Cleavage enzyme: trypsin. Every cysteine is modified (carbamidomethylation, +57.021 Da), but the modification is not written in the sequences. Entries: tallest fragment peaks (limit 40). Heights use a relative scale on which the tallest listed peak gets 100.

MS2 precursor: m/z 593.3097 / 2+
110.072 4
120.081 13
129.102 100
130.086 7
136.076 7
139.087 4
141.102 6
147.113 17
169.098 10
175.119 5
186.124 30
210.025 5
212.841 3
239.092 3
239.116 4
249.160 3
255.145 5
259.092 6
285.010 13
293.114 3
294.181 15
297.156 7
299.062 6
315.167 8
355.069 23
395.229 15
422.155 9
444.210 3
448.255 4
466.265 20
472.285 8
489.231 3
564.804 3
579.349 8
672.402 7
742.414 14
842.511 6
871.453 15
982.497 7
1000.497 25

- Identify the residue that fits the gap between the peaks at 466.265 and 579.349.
  The peaks are 113.084 apart, matching leucine or isoleucine (L/I) with residue mass 113.084.

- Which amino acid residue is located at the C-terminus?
  The residue is lysine (K).

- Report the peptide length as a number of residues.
  10 residues.

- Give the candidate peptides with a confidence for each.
  #1 GKEEYIATFK (99%)

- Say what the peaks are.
  y1 (147.11), y2 (294.18), y3 (395.23), y4 (466.27), y5 (579.35), y6 (742.41), y7 (871.45), y8 (1000.50), y9++ (564.80), b2 (186.12), b3 (315.17), b4 (444.21), y1-H2O (129.10), y1-NH3 (130.09), y4-H2O (448.26), y8-H2O (982.50), b2-NH3 (169.10), b3-H2O (297.16), internal EE (259.09), internal EY (293.11), internal EEY (422.16), immonium F (120.08), immonium Y (136.08)

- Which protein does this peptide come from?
  Neurexin-1 (Nrxn1, Q9CS84, Mus musculus), residues 278 to 287; it is shared, with other genes numbering 1.

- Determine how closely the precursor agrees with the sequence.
  Computed m/z 593.3111, giving -2.4 ppm error.

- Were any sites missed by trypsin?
  Cleavage was missed after K2, for a total of 1.